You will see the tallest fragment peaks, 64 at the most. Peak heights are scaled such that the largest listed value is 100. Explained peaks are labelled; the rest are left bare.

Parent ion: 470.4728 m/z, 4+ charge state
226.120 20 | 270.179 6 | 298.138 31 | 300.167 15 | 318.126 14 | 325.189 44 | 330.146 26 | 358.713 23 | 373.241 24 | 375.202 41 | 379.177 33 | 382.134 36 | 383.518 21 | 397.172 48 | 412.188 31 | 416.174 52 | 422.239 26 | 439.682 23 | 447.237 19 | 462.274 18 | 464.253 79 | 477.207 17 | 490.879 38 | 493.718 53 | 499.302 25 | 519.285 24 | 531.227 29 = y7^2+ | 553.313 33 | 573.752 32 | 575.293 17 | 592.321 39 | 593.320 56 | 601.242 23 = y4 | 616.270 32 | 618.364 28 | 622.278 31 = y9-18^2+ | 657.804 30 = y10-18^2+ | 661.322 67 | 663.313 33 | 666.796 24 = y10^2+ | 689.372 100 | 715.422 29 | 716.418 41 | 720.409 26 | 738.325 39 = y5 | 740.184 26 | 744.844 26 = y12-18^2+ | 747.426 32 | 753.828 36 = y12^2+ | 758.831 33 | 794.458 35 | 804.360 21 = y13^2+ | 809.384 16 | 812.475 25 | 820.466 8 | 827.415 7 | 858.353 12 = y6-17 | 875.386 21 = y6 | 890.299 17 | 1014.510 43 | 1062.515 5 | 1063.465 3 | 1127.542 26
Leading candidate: ASITSSASLWHHC(+57.02)EHR, very likely, 90%
Molecular formula: C79H119N27O25S; Intensity explained: 15%; Cleavages seen: 7 of 15; Protein match: Inositol 1,4,5-triphosphate receptor associated 1 (IRAG1, Q9Y6F6); Position in protein: 570-585; Neutral mass: 1877.862 Da; Residues whose order the peaks leave open: A1-I3, A7-L9, C13-R16

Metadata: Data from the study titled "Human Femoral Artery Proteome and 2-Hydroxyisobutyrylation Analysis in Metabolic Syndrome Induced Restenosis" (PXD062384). organism=Homo sapiens. The enzyme used for digestion was trypsin. The experiment used timsTOF Pro as its mass spectrometer. Peaks come from MaxQuant's processed lists, in which most multiply charged fragments are given as 1+.